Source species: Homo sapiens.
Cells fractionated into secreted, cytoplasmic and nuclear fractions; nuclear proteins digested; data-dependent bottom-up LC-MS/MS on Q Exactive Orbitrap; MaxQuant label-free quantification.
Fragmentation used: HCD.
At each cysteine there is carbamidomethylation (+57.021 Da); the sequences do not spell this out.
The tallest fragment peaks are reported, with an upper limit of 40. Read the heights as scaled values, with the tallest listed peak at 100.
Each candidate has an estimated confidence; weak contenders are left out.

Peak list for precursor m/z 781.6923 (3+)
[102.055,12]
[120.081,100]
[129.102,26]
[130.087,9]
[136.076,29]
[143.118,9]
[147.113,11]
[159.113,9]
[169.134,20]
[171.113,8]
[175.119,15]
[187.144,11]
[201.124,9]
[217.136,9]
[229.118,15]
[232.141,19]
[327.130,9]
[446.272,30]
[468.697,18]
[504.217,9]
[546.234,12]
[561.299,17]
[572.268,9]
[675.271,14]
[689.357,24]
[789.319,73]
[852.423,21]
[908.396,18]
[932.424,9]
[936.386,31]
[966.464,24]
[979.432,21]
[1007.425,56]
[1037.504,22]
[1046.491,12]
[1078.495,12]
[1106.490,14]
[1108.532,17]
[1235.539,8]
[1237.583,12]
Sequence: REMEENFAVEAANYQDTIGR
P(correct): 0.99
Molecular formula: C98H151N29O36S; Theoretical neutral mass: 2342.0597 Da; Precursor mass error: -2.0 ppm; Intensity explained: 83%; Backbone bonds with an ion: 15 of 19; From protein: Vimentin (VIM, P08670); Precursor neutral mass: 2342.055 Da
Fragment ions: y1 +R 175.12, y2 +G 232.14, y4 +TI 446.27, y5 +D 561.30, y6 +Q 689.36, y7 +Y 852.42, y8 +N 966.46, y9 +A 1037.50, y10 +A 1108.53, y11 +E 1237.58, b4 546.23, b5 +E 675.27, b6 +N 789.32, b7 +F 936.39, b7^2 468.70, b8 +A 1007.43, b8^2 504.22, b9 +V 1106.49, b10 +E 1235.54, a7 908.40, a8 979.43, a9 1078.50, int AV-CO 143.12, int AV 171.11, int VE-CO 201.12, int VE 229.12, immonium E 102.06, immonium F 120.08, immonium Y 136.08